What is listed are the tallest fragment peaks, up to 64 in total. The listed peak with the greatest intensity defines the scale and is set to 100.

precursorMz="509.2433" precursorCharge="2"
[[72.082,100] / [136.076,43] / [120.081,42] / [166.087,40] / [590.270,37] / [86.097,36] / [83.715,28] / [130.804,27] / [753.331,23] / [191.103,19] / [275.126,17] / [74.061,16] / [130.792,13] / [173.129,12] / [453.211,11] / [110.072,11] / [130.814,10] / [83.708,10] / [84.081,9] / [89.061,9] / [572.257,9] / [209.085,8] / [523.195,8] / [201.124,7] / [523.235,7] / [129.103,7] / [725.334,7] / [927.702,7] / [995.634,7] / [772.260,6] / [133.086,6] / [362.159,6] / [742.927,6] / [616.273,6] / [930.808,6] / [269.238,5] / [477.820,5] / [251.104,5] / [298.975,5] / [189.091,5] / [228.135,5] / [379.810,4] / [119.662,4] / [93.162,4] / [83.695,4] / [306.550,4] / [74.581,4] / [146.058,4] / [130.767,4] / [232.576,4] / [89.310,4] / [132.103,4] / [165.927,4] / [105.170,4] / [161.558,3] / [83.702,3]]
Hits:
1. HHSIDYVF (secure, 98%)
Mods: none | Formula: C48H64N12O13 | Precursor error: +0.5 ppm | Protein: E3 SUMO-protein ligase ZNF451 (ZNF451, Q9Y4E5) | Protein positions: 689-696 | Species: Homo sapiens | Measured neutral mass: 1016.472 Da | Residues the ladder does not order: I4-D5
Explained peaks: 72.082 is imm. V; 136.076 is imm. Y; 120.081 is imm. F; 166.087 is y1; 590.270 is b5; 86.097 is imm. L/I; 753.331 is b6; 275.126 is b2; 173.129 is SI-CO internal; 453.211 is HSID internal; 110.072 is imm. H; 572.257 is b5-H2O; 201.124 is SI internal; 725.334 is a6; 362.159 is b3

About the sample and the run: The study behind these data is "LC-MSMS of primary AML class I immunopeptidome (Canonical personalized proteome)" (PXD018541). Organism(s): Homo sapiens. Recorded for this sample: material: leukemic blasts; clinical group: acute myeloid leukemia; extract: MHC class I peptides. There was no protease digestion in this experiment. These spectra were measured on Q Exactive HF.